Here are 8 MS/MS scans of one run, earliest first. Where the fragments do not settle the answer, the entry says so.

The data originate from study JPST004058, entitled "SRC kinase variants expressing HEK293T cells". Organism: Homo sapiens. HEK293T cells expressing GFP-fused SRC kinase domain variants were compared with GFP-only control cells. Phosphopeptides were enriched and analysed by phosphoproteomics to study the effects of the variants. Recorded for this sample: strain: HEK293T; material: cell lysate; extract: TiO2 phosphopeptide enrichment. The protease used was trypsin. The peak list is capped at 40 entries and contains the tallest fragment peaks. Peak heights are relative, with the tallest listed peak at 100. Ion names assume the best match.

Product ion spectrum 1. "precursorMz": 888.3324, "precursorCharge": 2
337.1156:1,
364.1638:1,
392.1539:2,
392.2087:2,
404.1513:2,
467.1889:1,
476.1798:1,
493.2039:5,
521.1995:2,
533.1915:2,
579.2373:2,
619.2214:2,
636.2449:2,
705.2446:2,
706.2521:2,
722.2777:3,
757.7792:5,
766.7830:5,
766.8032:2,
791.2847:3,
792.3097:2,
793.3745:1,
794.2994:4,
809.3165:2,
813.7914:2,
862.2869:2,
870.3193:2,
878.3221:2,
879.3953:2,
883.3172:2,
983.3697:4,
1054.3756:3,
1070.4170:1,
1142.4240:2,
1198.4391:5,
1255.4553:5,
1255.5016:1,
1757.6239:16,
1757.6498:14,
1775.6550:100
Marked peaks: 619.2214 y5, 706.2521 y6 +S, 1054.3756 y10, 1198.4391 y12 +GS, 1255.4553 y13 +G, 766.7830 y16^2+ +GGY, 757.7792 y16-18^2+, 791.2847 b9-17, 878.3221 b10-17
Assignment: NQGGYGGSSSSSSY(+79.97)GSGR with an M+1 precursor
Estimated probability: 0.90
Theoretical neutral mass: 1773.6591 Da

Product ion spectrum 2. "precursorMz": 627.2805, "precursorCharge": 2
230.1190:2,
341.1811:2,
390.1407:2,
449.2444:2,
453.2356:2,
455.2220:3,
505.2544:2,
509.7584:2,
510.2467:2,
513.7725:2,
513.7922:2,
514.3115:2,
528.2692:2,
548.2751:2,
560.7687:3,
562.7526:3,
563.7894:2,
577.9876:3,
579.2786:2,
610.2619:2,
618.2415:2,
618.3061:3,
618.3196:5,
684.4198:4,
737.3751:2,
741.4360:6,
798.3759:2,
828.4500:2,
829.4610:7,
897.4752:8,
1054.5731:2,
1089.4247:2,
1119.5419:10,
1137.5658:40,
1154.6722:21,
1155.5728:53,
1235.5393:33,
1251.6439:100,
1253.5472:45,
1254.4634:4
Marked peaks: 514.3115 y4, 684.4198 y6 +GL, 741.4360 y7 +G, 562.7526 y10^2+ +S(+79.97)ES, 341.1811 y3-17, 513.7725 y10-98^2+, 798.3759 b8-98, 1089.4247 b10-18, 1253.5472 precursor
Assignment: ES(+79.97)ESGGLRPNK
Estimated probability: 0.50
Also possible: ESES(+79.97)GGLRPNK [0.40]

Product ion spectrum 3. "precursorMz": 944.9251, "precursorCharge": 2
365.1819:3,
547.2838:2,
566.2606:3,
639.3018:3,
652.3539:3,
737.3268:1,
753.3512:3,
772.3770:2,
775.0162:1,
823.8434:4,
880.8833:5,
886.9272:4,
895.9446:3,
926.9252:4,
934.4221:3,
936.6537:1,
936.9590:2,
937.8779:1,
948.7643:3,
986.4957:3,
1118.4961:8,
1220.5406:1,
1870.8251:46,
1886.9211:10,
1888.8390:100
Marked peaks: 1118.4961 y10, 880.8833 y17^2+, 823.8434 y16-17^2+, 566.2606 b6-17, 753.3512 b8-18, 895.9446 precursor-98^2+, 1888.8390 precursor
Assignment: QPASAQSTPSTTPHSS(+79.97)PK
Estimated probability: 0.30
Also possible: QPASAQSTPSTT(+79.97)PHSSPK [0.10]; QPASAQSTPSTTPHS(+79.97)SPK [0.10]

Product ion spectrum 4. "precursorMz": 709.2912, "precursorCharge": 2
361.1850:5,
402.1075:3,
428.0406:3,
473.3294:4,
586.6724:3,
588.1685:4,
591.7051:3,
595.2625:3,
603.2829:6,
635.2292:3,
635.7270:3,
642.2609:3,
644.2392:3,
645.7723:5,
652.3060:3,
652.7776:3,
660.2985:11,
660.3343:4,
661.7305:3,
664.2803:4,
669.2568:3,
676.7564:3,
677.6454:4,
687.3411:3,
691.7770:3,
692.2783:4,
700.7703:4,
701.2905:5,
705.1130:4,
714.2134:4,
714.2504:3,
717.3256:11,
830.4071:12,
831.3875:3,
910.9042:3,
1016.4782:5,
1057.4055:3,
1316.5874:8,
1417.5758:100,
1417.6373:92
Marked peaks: 361.1850 y3 +GER, 603.2829 y6 +GNA, 717.3256 y7 +N, 830.4071 y8 +L, 1016.4782 y10 +GE, 402.1075 b3 +TGY(+79.97), 588.1685 b5 +GE, 1057.4055 b10, 660.2985 precursor-98^2+, 700.7703 precursor-17^2+, 1417.5758 precursor
Assignment: TGY(+79.97)GELNGNAGER
Estimated probability: 0.85
Theoretical neutral mass: 1416.5671 Da; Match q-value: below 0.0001

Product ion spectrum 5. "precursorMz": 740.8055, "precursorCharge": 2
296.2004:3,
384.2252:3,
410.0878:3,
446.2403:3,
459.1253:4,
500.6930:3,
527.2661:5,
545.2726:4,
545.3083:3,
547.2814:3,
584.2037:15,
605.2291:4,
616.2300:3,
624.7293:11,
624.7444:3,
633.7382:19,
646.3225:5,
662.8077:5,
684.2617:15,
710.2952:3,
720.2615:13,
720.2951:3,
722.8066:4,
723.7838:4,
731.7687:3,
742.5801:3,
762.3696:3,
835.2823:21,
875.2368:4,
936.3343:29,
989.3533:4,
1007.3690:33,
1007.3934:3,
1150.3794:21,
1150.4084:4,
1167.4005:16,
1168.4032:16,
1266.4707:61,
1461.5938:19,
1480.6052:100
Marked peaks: 605.2291 y4, 720.2615 y5 +D, 835.2823 y6 +D, 936.3343 y7 +T, 1007.3690 y8 +A, 1167.4005 y9 +C(+57.02), 584.2037 y9^2+, 1266.4707 y10 +V, 633.7382 y10^2+, 684.2617 y11^2+ +T, 545.2726 b5, 646.3225 b6 +T, 989.3533 y8-18, 1150.3794 y9-17, 624.7293 y10-18^2+, 527.2661 b5-18, 1480.6052 precursor, 459.1253 int. SY(+79.97)Q, 1168.4032 y9 13C
Assignment: ITVC(+57.02)ATDDSY(+79.97)QK
Estimated probability: 0.99
Theoretical neutral mass: 1479.5953 Da; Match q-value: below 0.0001

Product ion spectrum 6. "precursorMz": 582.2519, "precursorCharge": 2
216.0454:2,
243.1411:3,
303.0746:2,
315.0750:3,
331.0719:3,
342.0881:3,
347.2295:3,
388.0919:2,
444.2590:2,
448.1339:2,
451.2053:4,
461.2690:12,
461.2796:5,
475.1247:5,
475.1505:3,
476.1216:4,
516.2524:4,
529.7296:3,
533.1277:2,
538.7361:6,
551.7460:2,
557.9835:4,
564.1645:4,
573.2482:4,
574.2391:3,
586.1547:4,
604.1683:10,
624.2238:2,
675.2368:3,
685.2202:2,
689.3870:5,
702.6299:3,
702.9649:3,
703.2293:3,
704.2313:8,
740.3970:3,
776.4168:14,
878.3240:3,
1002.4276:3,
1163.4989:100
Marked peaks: 347.2295 y3 +LSK, 461.2690 y4 +N, 689.3870 y6 +EV, 776.4168 y7 +S, 538.7361 y9^2+ +GY(+79.97), 388.0919 b3 +SGY(+79.97), 475.1247 b4 +S, 604.1683 b5 +E, 703.2293 b6 +V, 1002.4276 y8-17, 529.7296 y9-18^2+, 586.1547 b5-18, 685.2202 b6-18, 675.2368 a6, 573.2482 precursor-18^2+, 1163.4989 precursor
Assignment: SGY(+79.97)SEVNLSK
Estimated probability: 0.99
Theoretical neutral mass: 1162.4907 Da

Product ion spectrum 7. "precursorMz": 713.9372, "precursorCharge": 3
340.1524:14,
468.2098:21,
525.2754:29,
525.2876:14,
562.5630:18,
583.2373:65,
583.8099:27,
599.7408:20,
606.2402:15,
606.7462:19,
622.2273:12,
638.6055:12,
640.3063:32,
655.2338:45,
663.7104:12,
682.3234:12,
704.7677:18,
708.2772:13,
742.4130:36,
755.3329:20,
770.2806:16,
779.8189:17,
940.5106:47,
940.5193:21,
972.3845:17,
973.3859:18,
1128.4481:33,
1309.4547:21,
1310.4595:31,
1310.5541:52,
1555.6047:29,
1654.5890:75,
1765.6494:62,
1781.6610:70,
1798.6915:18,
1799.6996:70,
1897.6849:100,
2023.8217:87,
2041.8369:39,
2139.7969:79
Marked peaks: 525.2754 y5, 640.3063 y6 +D, 755.3329 y7 +D, 1128.4481 y10 +EDE, 1309.4547 y11 +T(+79.97), 655.2338 y11^2+, 704.7677 y12^2+ +V, 770.2806 y13^2+ +M, 1654.5890 y14 +D, 1897.6849 y16 +DQ, 606.2402 y11-98^2+, 1310.5541 y12-98, 1765.6494 y15-17, 1799.6996 y16-98, 340.1524 b3-18, 468.2098 b4-18, 583.2373 b5-18, 2139.7969 precursor, 606.7462 y11-98^2+ 13C, 1310.4595 y11 13C
Assignment: ELDQDMVT(+79.97)EDEDDPGSHK
Estimated probability: 0.99
Theoretical neutral mass: 2138.7987 Da; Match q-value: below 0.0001

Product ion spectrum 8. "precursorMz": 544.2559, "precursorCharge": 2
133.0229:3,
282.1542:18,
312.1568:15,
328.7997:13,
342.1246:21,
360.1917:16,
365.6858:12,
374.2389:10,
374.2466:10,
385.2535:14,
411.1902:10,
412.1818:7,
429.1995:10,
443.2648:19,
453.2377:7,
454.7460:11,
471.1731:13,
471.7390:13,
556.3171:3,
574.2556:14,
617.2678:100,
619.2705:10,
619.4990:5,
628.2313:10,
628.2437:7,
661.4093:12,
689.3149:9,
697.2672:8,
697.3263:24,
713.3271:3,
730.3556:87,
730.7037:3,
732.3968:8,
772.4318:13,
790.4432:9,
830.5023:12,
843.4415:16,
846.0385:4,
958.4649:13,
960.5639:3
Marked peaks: 374.2389 y3 +NLK, 617.2678 y4 +Y(+79.97), 730.3556 y5 +L, 365.6858 y5^2+, 843.4415 y6 +L, 958.4649 y7 +D, 713.3271 y5-17, 453.2377 b4-18
Assignment: EDLLY(+79.97)NLK
Estimated probability: 0.99
Theoretical neutral mass: 1086.4998 Da; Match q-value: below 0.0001